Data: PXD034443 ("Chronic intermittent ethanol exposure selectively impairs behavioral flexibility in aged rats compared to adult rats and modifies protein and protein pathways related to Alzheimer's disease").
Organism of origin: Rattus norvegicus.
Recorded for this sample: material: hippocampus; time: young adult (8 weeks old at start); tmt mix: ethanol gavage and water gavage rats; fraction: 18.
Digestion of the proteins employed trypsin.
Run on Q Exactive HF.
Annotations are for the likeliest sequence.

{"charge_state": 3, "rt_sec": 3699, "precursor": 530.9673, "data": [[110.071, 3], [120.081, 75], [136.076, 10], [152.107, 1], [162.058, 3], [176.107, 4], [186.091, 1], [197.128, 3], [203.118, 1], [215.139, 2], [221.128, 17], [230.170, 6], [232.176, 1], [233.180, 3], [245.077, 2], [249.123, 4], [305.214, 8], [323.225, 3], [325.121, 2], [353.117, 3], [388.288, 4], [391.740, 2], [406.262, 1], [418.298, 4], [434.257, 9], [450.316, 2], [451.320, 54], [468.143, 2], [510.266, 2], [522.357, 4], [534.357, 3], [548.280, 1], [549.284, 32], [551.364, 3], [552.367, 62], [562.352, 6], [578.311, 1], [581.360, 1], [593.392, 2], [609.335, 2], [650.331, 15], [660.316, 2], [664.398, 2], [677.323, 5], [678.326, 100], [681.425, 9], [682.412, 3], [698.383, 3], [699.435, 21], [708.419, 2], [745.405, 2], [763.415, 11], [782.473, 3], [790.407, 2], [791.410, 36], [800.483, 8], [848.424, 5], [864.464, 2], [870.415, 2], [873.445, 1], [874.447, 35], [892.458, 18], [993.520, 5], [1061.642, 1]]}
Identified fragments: 120.081 is imm(F), 197.128 is internal LT-H2O, 215.139 is internal LT, 221.128 is internal TF-CO, 245.077 is internal DE, 249.123 is internal TF, 305.214 is intact tag, 391.740 is y4-H2O 2+, 406.262 is a1, 434.257 is b1, 451.320 is y1, 534.357 is y2-H2O, 549.284 is b2, 552.367 is y2, 650.331 is a3, 660.316 is b3-H2O, 678.326 is b3, 681.425 is y3-H2O, 682.412 is y3-NH3, 699.435 is y3, 763.415 is a4, 782.473 is y4-H2O, 791.410 is b4, 800.483 is y4, 864.464 is a5, 874.447 is b5-H2O, 892.458 is b5
Sequences that fit:
* [TMTpro]-EDELTFTK[TMTpro] - almost certain, 99%
Mods: a TMTpro tag on the N-terminus and a TMTpro tag on K8; Formula: C59[13C]14H117N11[15N]4O23; Precursor mass error: +0.2 ppm; Matched intensity: 83%; Bonds covered: 7 of 7; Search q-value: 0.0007; From protein: 1-phosphatidylinositol 4,5-bisphosphate phosphodiesterase gamma-1 (Plcg1, P10686); Order not shown by the fragments: none